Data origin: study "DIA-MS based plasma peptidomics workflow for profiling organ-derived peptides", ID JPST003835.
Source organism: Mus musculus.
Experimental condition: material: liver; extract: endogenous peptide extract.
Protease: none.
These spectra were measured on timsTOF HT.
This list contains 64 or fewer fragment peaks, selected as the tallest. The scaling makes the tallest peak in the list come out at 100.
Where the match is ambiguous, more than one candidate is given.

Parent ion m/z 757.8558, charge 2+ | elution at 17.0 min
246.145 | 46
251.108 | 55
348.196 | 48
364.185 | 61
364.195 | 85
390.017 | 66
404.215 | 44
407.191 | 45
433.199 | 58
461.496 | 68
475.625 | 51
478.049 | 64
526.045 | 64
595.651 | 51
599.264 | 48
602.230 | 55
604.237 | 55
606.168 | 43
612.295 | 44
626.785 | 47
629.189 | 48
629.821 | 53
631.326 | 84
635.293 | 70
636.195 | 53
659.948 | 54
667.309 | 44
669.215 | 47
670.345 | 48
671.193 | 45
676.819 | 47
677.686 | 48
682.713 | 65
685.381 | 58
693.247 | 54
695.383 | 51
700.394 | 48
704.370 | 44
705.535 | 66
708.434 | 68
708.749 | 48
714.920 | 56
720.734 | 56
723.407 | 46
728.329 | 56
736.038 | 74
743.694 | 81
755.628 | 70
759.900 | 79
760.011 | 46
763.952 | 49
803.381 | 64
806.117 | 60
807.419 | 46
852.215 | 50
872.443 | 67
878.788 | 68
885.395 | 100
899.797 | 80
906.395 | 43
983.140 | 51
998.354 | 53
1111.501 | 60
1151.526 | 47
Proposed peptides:
1. SYIYDKDPEGTVQ, 90%
Molecular formula: C67H99N15O25 | Calculated monoisotopic mass: 1513.6937 Da | Precursor error: +2.2 ppm | Explained intensity: 13% | Backbone bonds with an ion: 4 of 12 | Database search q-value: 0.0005 | Species: Mus musculus | Neutral mass: 1513.697 Da
Peak annotations: 246.145 (y_2), 404.215 (y_4), 1151.526 (y_10), 364.185 (b_3), 885.395 (b_7), 1111.501 (b_9), 635.293 (b_11^2), 612.295 (y_6-H2O)